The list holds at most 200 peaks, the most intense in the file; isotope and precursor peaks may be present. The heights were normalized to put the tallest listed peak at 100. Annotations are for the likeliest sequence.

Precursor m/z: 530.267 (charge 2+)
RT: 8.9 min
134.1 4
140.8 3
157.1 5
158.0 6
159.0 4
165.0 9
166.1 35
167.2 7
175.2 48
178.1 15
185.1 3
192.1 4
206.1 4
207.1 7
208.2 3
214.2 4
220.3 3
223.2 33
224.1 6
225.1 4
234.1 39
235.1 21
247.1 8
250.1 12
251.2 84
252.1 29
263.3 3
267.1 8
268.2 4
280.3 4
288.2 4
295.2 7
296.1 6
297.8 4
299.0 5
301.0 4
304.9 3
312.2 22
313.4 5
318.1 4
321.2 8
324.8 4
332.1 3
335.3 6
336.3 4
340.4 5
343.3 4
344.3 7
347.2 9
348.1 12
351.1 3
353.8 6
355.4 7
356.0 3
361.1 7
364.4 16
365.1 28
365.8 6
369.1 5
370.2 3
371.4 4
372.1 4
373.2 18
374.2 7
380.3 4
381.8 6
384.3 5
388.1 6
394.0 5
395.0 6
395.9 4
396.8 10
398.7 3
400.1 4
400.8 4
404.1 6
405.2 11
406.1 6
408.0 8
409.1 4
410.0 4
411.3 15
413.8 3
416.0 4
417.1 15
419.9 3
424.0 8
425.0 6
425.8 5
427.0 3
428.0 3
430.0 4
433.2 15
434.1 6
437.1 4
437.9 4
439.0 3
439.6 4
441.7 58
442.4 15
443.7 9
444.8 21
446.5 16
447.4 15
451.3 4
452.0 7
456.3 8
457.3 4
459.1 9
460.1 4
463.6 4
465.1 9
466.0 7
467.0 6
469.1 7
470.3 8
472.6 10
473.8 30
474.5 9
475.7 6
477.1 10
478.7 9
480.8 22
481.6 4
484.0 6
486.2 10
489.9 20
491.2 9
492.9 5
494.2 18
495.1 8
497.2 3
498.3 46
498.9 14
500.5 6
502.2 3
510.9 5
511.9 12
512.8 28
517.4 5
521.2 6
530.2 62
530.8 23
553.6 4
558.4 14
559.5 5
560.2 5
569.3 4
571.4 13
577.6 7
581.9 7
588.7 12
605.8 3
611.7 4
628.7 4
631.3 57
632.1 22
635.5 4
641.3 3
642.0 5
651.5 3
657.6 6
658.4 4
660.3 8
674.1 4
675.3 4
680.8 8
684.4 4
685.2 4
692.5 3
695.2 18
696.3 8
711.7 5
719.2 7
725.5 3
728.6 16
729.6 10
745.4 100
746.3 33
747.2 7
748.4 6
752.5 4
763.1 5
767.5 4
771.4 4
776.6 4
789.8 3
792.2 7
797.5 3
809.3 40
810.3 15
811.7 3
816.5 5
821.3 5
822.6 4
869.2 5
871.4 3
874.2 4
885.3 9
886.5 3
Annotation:
175.2,y1
223.2,a2
251.2,b2
312.2,y2
347.2,b3-H2O
348.1,b3-NH3
365.1,b3
405.2,y6(2+)
411.3,y3
473.8,y7(2+)
502.2,b4
558.4,y4
559.5,y4 M+1
631.3,b5-H2O
632.1,b5-H2O M+1
695.2,y5
696.3,y5 M+1
809.3,y6
810.3,y6 M+1
885.3,b7
886.5,b7 M+1
Possible peptides:
1. LHNHM[+15.9949]VHR, 0.99
Modifications: oxidation on M5 | Chemical formula: C44H70N18O11S | Calculated monoisotopic mass: 1058.5192 Da | Bond coverage: 7 of 7 | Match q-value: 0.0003 | Protein match: Mediator of RNA polymerase II transcription subunit 13-like (MED13L, Q71F56) | Residues: 372-379

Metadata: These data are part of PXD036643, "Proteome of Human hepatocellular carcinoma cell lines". Sample organism: Homo sapiens. Sample conditions: run type: fraction series; strain: HCCLM3; material: cultured cells; health: hepatocellular carcinoma; medium: DMEM with 10% fetal bovine serum; extract: whole-cell lysate tryptic peptides, high-pH reversed-phase fractionated; fraction: 4. Peptides were produced with trypsin as the protease. The fragmentation method was HCD, and the measurements were made on Q Exactive HF. Fragment tolerance: 0.5 m/z.